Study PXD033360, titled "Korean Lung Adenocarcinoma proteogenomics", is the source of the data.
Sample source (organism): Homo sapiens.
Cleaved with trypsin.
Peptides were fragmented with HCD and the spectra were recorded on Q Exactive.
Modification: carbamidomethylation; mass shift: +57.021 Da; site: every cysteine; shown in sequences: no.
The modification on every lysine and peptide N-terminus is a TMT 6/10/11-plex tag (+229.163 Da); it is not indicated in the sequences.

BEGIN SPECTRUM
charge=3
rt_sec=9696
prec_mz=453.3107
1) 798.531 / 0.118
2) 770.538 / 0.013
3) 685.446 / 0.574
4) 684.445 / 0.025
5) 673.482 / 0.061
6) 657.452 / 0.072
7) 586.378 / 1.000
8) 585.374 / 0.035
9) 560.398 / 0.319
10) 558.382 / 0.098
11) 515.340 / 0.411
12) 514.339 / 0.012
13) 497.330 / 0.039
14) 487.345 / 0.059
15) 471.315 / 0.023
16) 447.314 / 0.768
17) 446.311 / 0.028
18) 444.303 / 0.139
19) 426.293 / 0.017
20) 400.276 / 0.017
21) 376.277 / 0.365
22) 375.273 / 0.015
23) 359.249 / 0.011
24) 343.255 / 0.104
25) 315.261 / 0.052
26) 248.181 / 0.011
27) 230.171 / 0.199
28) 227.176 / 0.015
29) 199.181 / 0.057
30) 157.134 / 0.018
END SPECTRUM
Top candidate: LTAAVLLAK - confident
Modifications: only the fixed ones; Error: -0.5 ppm; Explained intensity: 96%; From protein: Glucose 1,6-bisphosphate synthase (PGM2L1, Q6PCE3); Taxon: Homo sapiens
Annotation: [(199.181, "LL-CO internal"), (227.176, "LL internal"), (230.171, "tag ion"), (315.261, "a1+"), (343.255, "b1+"), (359.249, "y1-NH3+"), (376.277, "y1+"), (426.293, "b2-H2O+"), (444.303, "b2+"), (447.314, "y2+"), (487.345, "a3+"), (497.330, "b3-H2O+"), (515.340, "b3+"), (558.382, "a4+"), (560.398, "y3+"), (586.378, "b4+"), (657.452, "a5+"), (673.482, "y4+"), (685.446, "b5+"), (770.538, "a6+"), (798.531, "b6+")]